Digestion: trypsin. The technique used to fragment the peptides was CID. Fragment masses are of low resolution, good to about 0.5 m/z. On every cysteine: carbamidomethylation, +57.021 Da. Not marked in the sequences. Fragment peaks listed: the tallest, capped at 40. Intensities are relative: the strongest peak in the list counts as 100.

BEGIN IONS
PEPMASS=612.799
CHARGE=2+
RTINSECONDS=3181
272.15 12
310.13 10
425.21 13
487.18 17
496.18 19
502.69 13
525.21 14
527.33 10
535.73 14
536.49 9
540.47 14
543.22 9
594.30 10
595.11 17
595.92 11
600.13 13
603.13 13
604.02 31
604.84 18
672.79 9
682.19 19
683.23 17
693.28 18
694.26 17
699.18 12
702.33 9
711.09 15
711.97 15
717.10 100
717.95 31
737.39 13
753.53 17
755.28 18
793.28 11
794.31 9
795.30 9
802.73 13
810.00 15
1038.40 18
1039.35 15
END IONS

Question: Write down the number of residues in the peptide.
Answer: 10 residues long.

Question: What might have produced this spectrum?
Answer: SVDQLWADYK, 99%

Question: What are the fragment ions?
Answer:
m/z 310.13: y2
m/z 425.21: y3
m/z 496.18: y4
m/z 682.19: y5
m/z 795.30: y6
m/z 1038.40: y8
m/z 543.22: b5
m/z 525.21: b5-H2O
m/z 604.02: p-H2O++